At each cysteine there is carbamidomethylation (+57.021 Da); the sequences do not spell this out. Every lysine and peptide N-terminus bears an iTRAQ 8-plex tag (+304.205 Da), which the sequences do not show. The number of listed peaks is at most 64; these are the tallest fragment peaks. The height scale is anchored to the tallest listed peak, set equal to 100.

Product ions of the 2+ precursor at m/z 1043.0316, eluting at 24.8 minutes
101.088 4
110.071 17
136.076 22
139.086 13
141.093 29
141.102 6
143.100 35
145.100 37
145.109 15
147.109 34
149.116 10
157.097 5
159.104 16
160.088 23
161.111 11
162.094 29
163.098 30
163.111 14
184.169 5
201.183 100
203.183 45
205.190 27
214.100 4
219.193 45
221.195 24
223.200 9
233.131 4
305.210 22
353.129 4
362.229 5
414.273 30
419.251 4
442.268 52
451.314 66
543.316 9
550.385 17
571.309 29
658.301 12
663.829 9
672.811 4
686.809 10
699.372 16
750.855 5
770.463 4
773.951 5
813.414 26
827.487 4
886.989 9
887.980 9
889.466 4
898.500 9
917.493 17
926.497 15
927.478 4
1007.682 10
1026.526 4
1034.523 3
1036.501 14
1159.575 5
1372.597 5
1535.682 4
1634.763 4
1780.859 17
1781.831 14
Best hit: HEQNIDCGGGYVK 0.99
Modified residues: only the fixed ones
Chemical formula: C75[13C]14H141N25[15N]2O28S
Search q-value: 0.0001
From protein: Calreticulin (CALR, P27797)
Residues: 99-111
Organism: Homo sapiens
Measured neutral mass: 2084.049 Da
Order not shown by the fragments: D6-G8
Ions assigned:
101.088 4 ?
110.071 17 immonium H
136.076 22 immonium Y
139.086 13 ?
141.093 29 ?
141.102 6 ?
143.100 35 ?
145.100 37 ?
145.109 15 ?
147.109 34 ?
149.116 10 ?
157.097 5 ?
159.104 16 ?
160.088 23 ?
161.111 11 ?
162.094 29 ?
163.098 30 ?
163.111 14 ?
184.169 5 ?
201.183 100 ?
203.183 45 ?
205.190 27 ?
214.100 4 ?
219.193 45 ?
221.195 24 ?
223.200 9 ?
233.131 4 ?
305.210 22 intact tag
353.129 4 ?
362.229 5 ?
414.273 30 a1
419.251 4 ?
442.268 52 b1
451.314 66 y1
543.316 9 a2
550.385 17 y2
571.309 29 b2
658.301 12 b9²⁺
663.829 9 ?
672.811 4 ?
686.809 10 b10²⁺
699.372 16 b3
750.855 5 ?
770.463 4 y4
773.951 5 ?
813.414 26 b4
827.487 4 y5
886.989 9 ?
887.980 9 ?
889.466 4 ?
898.500 9 a5
917.493 17 ?
926.497 15 b5
927.478 4 ?
1007.682 10 ?
1026.526 4 ?
1034.523 3 precursor-NH3²⁺
1036.501 14 ?
1159.575 5 y8
1372.597 5 b10
1535.682 4 b11
1634.763 4 b12
1780.859 17 ?
1781.831 14 ?

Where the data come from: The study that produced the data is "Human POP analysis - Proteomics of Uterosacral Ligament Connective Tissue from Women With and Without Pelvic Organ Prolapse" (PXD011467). Sample organism: Homo sapiens. Recorded for this sample: material: uterosacral ligament connective tissue. Enzyme: trypsin. Tandem mass spectra were obtained on Q Exactive.